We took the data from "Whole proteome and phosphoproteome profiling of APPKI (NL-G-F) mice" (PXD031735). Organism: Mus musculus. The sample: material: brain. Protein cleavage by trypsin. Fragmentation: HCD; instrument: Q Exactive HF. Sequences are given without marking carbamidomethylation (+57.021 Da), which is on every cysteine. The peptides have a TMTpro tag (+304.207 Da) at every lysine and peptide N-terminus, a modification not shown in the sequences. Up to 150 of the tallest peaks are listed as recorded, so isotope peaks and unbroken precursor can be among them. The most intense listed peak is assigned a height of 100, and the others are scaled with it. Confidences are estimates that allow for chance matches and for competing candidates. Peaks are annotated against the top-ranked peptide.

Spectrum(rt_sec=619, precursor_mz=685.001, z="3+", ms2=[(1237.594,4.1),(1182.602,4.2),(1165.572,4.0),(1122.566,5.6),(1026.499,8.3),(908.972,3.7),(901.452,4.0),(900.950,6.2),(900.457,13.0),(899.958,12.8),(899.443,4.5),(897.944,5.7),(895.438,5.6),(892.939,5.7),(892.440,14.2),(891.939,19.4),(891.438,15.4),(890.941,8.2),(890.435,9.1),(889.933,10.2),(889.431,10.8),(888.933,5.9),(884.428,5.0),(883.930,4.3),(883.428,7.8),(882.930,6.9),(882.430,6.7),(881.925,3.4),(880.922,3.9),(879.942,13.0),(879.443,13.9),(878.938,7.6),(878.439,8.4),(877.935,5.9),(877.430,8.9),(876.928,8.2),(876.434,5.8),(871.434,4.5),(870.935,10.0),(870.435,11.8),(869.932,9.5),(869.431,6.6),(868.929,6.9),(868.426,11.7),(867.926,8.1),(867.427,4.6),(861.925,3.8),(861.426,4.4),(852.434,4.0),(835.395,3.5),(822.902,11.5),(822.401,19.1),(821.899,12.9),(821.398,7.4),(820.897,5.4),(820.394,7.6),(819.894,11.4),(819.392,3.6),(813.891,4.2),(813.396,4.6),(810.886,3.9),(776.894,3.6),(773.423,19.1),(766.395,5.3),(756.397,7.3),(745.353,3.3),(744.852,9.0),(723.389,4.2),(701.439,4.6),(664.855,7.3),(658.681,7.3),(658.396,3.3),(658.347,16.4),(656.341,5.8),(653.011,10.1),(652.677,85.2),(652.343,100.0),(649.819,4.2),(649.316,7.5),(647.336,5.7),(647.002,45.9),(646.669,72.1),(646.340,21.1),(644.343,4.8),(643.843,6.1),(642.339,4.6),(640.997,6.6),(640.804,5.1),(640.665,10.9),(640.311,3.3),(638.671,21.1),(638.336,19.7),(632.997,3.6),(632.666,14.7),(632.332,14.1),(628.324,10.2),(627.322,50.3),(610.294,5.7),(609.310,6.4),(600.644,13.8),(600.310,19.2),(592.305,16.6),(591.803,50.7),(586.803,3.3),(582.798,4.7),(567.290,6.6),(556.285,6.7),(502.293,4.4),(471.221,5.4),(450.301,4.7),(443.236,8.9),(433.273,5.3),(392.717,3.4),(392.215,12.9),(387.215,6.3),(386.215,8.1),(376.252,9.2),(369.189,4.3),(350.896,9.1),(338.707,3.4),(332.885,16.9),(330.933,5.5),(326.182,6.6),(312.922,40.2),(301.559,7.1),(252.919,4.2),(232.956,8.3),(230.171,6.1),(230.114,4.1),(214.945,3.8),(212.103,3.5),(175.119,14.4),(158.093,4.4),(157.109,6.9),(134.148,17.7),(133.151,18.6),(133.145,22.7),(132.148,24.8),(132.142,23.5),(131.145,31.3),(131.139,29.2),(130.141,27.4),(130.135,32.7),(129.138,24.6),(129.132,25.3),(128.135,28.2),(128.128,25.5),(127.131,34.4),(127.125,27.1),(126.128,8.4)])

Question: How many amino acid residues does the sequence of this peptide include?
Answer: 17 residues.

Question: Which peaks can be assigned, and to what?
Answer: 175.12 is y1 | 386.22 is y4 | 443.24 is y5 | 627.32 is y7 | 392.22 is y8^2 | 556.29 is y11^2 | 1182.60 is y12 | 591.80 is y12^2 | 649.32 is y13^2 | 376.25 is b1 | 433.27 is b2 | 157.11 is y1-H2O | 158.09 is y1-NH3 | 369.19 is y4-NH3 | 609.31 is y7-H2O | 610.29 is y7-NH3 | 766.40 is y8-NH3 | 895.44 is y9-NH3 | 1165.57 is y12-NH3 | 582.80 is y12-H2O^2 | 640.31 is y13-H2O^2 | 640.80 is y13-NH3^2 | 502.29 is b3-H3PO4 | 658.40 is b4-H3PO4 | 773.42 is b5-H3PO4 | 586.80 is b9-H3PO4^2 | 664.86 is b10-H3PO4^2 | 652.34 is parent-H3PO4^3 | 212.10 is internal GPG | 126.13 is tag reporter | 127.13 is tag reporter | 127.13 is tag reporter | 128.13 is tag reporter | 128.14 is tag reporter | 129.13 is tag reporter | 129.14 is tag reporter | 130.14 is tag reporter | 130.14 is tag reporter | 131.14 is tag reporter | 131.15 is tag reporter | 132.14 is tag reporter | 132.15 is tag reporter | 133.15 is tag reporter | 133.15 is tag reporter | 134.15 is tag reporter | 392.72 is y8^2 iso1 | 592.31 is y12^2 iso1 | 628.32 is y7 iso1 | 649.82 is y13^2 iso1 | 652.68 is parent-H3PO4^3 iso1 | 653.01 is parent-H3PO4^3 iso2

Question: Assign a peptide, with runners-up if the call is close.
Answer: AGS(+79.97)RDAAQERPSGPGGR
Match confidence: firm, 99%

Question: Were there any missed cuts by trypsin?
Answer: Cleavage was missed after R4, for a total of 1.

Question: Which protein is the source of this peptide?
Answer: MAP6 domain-containing protein 1 (Map6d1, Q14BB9), residues 80 to 96.

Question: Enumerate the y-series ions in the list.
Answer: y1, y4, y5, y7, y8, y11, y12 and y13.